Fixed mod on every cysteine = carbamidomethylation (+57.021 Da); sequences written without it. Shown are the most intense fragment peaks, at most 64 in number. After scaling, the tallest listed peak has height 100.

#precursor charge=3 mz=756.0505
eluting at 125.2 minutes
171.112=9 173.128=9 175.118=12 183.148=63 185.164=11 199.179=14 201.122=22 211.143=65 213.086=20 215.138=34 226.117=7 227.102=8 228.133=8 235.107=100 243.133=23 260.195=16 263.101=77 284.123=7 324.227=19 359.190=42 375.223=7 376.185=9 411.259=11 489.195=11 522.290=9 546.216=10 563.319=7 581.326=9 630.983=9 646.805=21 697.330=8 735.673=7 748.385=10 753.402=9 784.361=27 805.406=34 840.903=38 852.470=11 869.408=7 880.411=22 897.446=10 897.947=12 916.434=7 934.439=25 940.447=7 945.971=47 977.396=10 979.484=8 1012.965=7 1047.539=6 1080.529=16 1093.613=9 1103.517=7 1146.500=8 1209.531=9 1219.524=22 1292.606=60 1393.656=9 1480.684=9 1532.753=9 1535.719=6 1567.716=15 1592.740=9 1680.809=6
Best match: DFIPLLSSTPDTVSYRDPDK
Assignment confidence: strong, 90%
Mods: none
Formula: C101H156N24O35
Theoretical neutral mass: 2265.1165 Da
Error: +5.8 ppm
Backbone bonds with an ion: 12 of 19
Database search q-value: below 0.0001
Protein: Caspase-1 (casp1, A8E0J8)
Species: Sparus aurata
Observed mass: 2265.130 Da
Labelled peaks:
235.107 a2
263.101 b2
211.143 int IP
183.148 int IP-CO
1292.606 y11
945.971 y17²⁺
359.190 y3
840.903 y15²⁺
784.361 y14²⁺
880.411 y7
201.122 int LS
646.805 y11²⁺
213.086 int PD
324.227 int IPL
1080.529 y9
1567.716 y14
897.947 y16²⁺ isotope
411.259 int PLLS
897.446 y16²⁺
630.983 y17³⁺
173.128 int LS-CO
376.185 b3
1393.656 y12
1480.684 y13
979.484 y8
697.330 y12²⁺
1680.809 y15

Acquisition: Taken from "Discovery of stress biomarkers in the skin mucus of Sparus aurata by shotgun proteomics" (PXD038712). Sample source (organism): Sparus aurata. The sample: material: skin mucus; treatment: hypoxia. Digestion was done with trypsin. Instrument = Q Exactive.